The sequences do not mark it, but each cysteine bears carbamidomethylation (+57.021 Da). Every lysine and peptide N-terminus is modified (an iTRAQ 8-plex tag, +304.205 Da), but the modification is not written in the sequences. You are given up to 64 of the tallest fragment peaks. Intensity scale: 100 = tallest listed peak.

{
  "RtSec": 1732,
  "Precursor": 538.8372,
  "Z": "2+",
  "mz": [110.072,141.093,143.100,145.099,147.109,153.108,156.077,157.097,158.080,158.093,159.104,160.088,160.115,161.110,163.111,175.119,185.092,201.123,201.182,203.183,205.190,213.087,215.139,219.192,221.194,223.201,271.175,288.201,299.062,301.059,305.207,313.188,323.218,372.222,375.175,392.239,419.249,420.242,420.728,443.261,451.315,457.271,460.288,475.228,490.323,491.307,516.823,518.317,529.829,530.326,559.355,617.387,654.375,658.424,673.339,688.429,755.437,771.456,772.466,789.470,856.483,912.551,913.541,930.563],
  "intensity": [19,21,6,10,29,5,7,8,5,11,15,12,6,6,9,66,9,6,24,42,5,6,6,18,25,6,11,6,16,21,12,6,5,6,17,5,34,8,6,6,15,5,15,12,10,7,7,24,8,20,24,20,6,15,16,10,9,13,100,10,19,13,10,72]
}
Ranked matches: {"NVVATIR": "99%"}
Explained intensity: 31%
Backbone bonds with an ion: 6 of 6
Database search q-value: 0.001
From protein: glutamate carboxypeptidase II (C7M84_003149, A0A423TNU3)
Position in protein: 361-367
Organism: Penaeus vannamei
Cleavage: one end was not made by the enzyme
Labelled peaks: 175.12 y1, 288.20 y2, 460.29 y4, 559.36 y5, 658.42 y6, 419.25 b1, 518.32 b2, 617.39 b3, 688.43 b4, 789.47 b5, 158.09 y1-17, 271.18 y2-17, 372.22 y3-17, 443.26 y4-17, 771.46 b5-18, 490.32 a2, 529.83 prec-18(2+), 530.33 prec-17(2+)

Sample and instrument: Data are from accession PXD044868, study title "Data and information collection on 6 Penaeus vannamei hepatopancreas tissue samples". The sample is from Penaeus vannamei. Conditions of this sample: material: hepatopancreas; treatment: white spot syndrome virus infection; time: 12 h post infection. Proteins were subjected to digestion with trypsin. These spectra were measured on Q Exactive HF.